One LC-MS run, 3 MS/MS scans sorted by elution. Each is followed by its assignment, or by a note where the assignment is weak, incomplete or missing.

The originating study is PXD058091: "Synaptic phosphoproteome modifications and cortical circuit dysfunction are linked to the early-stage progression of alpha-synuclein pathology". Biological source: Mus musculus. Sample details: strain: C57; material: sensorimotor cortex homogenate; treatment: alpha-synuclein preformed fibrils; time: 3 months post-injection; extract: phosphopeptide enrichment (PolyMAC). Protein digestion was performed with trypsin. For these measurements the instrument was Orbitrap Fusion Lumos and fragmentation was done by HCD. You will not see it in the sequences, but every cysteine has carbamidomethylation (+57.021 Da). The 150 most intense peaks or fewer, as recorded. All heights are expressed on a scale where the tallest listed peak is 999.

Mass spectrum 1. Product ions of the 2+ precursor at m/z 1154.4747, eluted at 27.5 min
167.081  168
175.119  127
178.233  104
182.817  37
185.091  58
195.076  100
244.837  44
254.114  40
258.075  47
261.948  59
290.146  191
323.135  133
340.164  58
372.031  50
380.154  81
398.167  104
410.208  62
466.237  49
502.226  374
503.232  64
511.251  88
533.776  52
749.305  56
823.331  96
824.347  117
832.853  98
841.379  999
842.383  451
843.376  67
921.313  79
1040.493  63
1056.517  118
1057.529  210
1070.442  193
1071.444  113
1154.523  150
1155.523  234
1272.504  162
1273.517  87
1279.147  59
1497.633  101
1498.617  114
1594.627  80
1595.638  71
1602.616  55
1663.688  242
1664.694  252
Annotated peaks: 175.12 y1 +R, 290.15 y2 +D, 502.23 y4 +PD, 841.38 y7 +PNQ, 1070.44 y10 +GGD, 1272.50 y12 +SD, 1497.63 y14 +PQ, 749.31 y14++, 824.35 y7-NH3, 1663.69 y16-H3PO4, 503.23 y4 isotope, 842.38 y7 isotope, 1071.44 y10 isotope, 1273.52 y12 isotope, 1664.69 y16-H3PO4 isotope
Proposed sequence: GSTTSIPS(+79.97)PQSDGGDPNQPDDR 0.80; else GSTTS(+79.97)IPSPQSDGGDPNQPDDR 0.05
Same sequence; the site is what is uncertain.

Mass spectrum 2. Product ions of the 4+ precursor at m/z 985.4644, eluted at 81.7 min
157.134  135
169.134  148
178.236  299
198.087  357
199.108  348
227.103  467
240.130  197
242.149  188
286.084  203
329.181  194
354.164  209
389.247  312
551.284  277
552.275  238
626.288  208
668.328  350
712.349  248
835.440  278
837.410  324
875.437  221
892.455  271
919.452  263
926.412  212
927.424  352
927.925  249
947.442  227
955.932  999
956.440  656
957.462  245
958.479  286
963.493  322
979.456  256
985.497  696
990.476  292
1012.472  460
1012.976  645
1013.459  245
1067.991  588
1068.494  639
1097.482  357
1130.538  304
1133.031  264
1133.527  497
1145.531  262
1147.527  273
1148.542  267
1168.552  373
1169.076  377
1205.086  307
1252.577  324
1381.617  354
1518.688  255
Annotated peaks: 389.25 y3 +TLR, 835.44 y7, 892.46 y8 +G, 963.49 y9 +A, 1252.58 y11 +CE, 1381.62 y12 +E, 1518.69 y13 +H, 927.42 y16++ +PTH, 955.93 y17++ +G, 1012.47 y18++ +L, 1133.03 y20++ +LQ, 1168.55 y21++ +A, 875.44 y8-NH3, 1067.99 y19-NH3++, 198.09 b3-H3PO4, 837.41 b10-H3PO4, 199.11 int. PT, 227.10 int. PE, 242.15 int. LQ, 927.93 y16++ isotope, 956.44 y17++ isotope, 1012.98 y18++ isotope, 1068.49 y19-NH3++ isotope, 1133.53 y20++ isotope
Proposed sequence: GT(+79.97)GAPELGTAPEEELAALQLGPTHHECEAGPPHDTLR 0.45; else GTGAPELGT(+79.97)APEEELAALQLGPTHHECEAGPPHDTLR 0.45
Same sequence; the site is what is uncertain.

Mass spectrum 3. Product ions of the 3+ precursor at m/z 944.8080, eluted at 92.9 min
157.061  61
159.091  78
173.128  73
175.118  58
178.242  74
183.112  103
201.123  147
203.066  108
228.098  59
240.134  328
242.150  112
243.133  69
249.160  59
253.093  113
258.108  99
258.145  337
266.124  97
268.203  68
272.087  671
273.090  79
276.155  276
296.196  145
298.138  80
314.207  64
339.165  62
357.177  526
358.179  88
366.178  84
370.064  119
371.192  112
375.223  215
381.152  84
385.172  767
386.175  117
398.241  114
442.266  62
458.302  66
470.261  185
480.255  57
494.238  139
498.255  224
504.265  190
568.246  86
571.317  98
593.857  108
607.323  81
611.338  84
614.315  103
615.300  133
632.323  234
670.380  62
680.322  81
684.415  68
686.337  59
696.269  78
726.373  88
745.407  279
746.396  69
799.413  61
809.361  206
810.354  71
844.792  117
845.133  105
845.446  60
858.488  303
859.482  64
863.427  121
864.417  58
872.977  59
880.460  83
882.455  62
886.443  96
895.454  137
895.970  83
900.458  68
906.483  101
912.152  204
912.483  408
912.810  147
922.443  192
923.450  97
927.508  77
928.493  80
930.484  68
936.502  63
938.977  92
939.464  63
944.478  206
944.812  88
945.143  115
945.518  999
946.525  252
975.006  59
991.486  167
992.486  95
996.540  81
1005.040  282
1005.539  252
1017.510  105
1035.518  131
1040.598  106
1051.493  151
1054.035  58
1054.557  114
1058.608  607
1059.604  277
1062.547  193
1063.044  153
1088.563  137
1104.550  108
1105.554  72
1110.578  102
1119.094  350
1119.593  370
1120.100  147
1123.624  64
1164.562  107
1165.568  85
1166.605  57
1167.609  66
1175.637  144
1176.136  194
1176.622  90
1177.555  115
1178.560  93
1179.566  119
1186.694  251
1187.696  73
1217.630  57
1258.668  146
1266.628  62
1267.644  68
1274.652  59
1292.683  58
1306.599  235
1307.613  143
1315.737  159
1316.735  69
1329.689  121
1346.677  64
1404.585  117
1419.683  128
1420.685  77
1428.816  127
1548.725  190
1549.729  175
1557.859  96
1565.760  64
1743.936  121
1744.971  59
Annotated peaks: 276.16 y2 +EK, 375.22 y3 +V, 504.27 y4 +E, 632.32 y5 +Q, 745.41 y6 +L, 858.49 y7 +L, 1058.61 y9 +LS, 1186.69 y10 +K, 593.86 y10++, 1315.74 y11 +E, 1428.82 y12 +L, 1557.86 y13 +E, 1743.94 y14 +W, 936.50 y15++ +Q, 1005.04 y16++ +H, 1062.55 y17++ +D, 1119.09 y18++ +L, 1175.64 y19++ +I, 203.07 b2 +SD, 370.06 b3 +S(+79.97), 1404.59 b11, 258.15 y2-H2O, 614.32 y5-H2O, 615.30 y5-NH3, 927.51 y8-H2O, 928.49 y8-NH3, 1040.60 y9-H2O, 996.54 y16-NH3++, 1054.04 y17-NH3++, 1110.58 y18-NH3++, 272.09 b3-H3PO4, 385.17 b4-H3PO4, 498.26 b5-H3PO4, 611.34 b6-H3PO4, 726.37 b7-H3PO4, 863.43 b8-H3PO4, 991.49 b9-H3PO4, 1177.56 b10-H3PO4, 1306.60 b11-H3PO4, 1419.68 b12-H3PO4, 1548.73 b13-H3PO4, 895.45 b15-H3PO4++, 938.98 b16-H3PO4++, 912.15 prec-H3PO4+++, 173.13 int. LS-CO, 183.11 int. LS-H2O, 201.12 int. LS, 242.15 int. LQ, 243.13 int. EL, 253.09 int. DH, 258.11 int. QE, 266.12 int. HQ, 296.20 int. LSL-H2O, 314.21 int. LSL, 339.17 int. QEV-H2O, 357.18 int. QEV, 366.18 int. LDH, 371.19 int. LQE, 381.15 int. DHQ, 442.27 int. SLLQ, 470.26 int. LQEV, 494.24 int. LDHQ, 159.09 imm(W), 273.09 b3-H3PO4 isotope, 358.18 int. QEV isotope, 386.18 b4-H3PO4 isotope, 912.48 prec-H3PO4+++ isotope, 912.81 prec-H3PO4+++ 2nd isotope, 992.49 b9-H3PO4 isotope, 1005.54 y16++ isotope, 1059.60 y9 isotope, 1063.04 y17++ isotope, 1119.59 y18++ isotope, 1120.10 y18++ 2nd isotope, 1176.14 y19++ isotope, 1178.56 b10-H3PO4 isotope, 1179.57 b10-H3PO4 2nd isotope, 1187.70 y10 isotope, 1307.61 b11-H3PO4 isotope, 1316.74 y11 isotope, 1420.69 b12-H3PO4 isotope, 1549.73 b13-H3PO4 isotope
Proposed sequence: SDS(+79.97)LILDHQWELEKLSLLQEVEK 0.95; else S(+79.97)DSLILDHQWELEKLSLLQEVEK 0.05
Same sequence; the site is what is uncertain.